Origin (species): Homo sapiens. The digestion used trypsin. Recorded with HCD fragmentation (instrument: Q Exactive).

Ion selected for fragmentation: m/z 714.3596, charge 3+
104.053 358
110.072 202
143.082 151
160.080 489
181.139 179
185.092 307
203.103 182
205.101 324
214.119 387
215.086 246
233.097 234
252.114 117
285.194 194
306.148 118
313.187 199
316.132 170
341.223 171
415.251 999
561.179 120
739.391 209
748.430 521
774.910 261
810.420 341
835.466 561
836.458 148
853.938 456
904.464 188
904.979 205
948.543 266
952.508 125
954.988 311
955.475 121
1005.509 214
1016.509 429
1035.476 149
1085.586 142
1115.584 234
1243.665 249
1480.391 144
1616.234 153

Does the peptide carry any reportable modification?
Yep: a heavy SILAC label on R20.

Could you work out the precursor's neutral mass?
Mass (neutral) 2140.057 Da, computed as (m/z − 1.00728) × 3.

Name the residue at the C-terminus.
R (arginine).

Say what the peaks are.
m/z 415.251: y3
m/z 835.466: y7
m/z 748.430: y6
m/z 853.938: y16++
m/z 214.119: internal AAA
m/z 104.053: Imm-M
m/z 810.420: y15++
m/z 205.101: a2
m/z 954.988: y18++
m/z 185.092: internal SP
m/z 948.543: y8
m/z 774.910: y14++
m/z 1243.665: y11
m/z 215.086: b2-H2O
m/z 233.097: b2
m/z 1005.509: y19++
m/z 739.391: y13++
m/z 110.072: Imm-H
m/z 904.464: y17++
m/z 203.103: internal TT
m/z 181.139: y1
m/z 316.132: b3-H2O
m/z 143.082: internal AA
m/z 1085.586: y9
m/z 306.148: a3

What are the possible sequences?
MTTTSAAAYGTHLSPHVPHR(+6)
Estimated probability: 99%

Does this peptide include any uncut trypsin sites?
Zero missed sites.

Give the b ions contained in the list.
b2.

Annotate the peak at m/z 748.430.
That peak, m/z 748.430, is y6: the last 6 residues (PHVPHR), charge 1+.

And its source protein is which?
Integrin beta-4 (ITGB4, P16144), residues 1461 to 1480.